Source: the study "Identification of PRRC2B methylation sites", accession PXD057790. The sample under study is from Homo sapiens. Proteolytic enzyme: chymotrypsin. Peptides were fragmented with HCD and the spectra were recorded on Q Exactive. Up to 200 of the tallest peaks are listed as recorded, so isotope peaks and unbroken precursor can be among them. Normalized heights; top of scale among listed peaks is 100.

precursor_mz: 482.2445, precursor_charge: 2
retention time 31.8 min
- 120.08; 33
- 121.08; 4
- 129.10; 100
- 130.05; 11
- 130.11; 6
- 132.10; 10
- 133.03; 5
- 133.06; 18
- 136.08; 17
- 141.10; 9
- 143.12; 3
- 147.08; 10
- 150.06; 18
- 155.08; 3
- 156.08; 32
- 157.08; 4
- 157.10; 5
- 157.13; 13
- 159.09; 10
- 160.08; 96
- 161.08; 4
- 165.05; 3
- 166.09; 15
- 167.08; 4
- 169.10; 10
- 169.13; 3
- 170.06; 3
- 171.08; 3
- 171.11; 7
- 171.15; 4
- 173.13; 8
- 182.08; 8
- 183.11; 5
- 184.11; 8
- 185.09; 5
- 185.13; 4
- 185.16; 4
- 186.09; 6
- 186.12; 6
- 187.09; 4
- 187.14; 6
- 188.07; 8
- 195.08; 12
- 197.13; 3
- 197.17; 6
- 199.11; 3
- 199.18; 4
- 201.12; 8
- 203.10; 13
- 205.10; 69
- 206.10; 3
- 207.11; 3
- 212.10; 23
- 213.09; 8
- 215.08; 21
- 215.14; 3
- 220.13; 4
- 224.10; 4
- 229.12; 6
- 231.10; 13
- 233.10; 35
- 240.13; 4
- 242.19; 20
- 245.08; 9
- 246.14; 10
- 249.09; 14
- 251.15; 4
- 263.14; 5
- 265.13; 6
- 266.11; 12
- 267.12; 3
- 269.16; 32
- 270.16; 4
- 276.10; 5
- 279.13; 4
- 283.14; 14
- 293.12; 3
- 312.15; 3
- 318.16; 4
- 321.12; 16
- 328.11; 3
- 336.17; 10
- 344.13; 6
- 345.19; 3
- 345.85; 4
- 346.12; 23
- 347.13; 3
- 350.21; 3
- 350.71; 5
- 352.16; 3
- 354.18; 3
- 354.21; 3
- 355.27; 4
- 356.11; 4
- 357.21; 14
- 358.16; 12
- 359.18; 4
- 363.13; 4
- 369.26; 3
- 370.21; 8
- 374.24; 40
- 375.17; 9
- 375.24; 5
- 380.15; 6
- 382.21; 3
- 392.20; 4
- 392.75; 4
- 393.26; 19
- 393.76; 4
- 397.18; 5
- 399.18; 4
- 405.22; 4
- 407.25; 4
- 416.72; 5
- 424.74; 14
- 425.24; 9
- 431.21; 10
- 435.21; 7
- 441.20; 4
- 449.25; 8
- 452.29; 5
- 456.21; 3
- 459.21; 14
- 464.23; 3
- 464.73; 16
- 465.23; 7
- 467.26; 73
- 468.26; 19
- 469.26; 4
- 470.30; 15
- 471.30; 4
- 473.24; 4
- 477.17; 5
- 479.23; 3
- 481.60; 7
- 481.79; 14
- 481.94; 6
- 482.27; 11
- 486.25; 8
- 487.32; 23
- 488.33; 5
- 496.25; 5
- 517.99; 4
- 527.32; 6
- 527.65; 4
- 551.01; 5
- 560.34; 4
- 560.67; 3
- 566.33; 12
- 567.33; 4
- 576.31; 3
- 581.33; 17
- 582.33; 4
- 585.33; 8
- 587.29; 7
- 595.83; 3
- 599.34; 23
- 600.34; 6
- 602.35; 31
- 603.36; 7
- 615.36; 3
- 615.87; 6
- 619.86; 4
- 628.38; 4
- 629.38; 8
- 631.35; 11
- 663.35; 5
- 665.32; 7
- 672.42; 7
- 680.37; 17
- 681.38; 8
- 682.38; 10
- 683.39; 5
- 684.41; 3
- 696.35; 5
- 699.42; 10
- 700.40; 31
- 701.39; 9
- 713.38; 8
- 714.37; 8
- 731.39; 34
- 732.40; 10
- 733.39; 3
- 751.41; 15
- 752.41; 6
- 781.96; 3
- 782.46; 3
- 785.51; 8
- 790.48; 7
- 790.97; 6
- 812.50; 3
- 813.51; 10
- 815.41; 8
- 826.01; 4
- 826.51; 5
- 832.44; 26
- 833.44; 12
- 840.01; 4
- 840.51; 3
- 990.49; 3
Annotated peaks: 133.06 (y1), 205.10 (a2), 206.10 (a2 M+1), 215.08 (b2-H2O), 229.12 (y2-NH3), 233.10 (b2), 246.14 (y2), 328.11 (internal TED-H2O), 344.13 (b3-H2O), 346.12 (internal TED), 347.13 (internal TED M+1), 355.27 (internal IKL), 357.21 (y3-NH3), 358.16 (internal EDI), 374.24 (y3), 375.24 (y3 M+1), 416.72 (y7++), 459.21 (internal TEDI), 470.30 (y4-NH3), 473.24 (precursor-H2O++), 477.17 (b4), 486.25 (internal EDIK), 487.32 (y4), 488.33 (y4 M+1), 585.33 (y5-NH3), 602.35 (y5), 603.36 (y5 M+1), 713.38 (y6-H2O), 714.37 (y6-NH3), 731.39 (y6), 732.40 (y6 M+1), 733.39 (y6 M+2), 815.41 (y7-NH3), 832.44 (y7), 833.44 (y7 M+1)
Candidate peptides:
#1 MTEDIKLN, very high
Mods: none
Calculated mass: 962.4743 Da
Error: +0.2 ppm
Protein's organism: Homo sapiens
Order taken from the database: none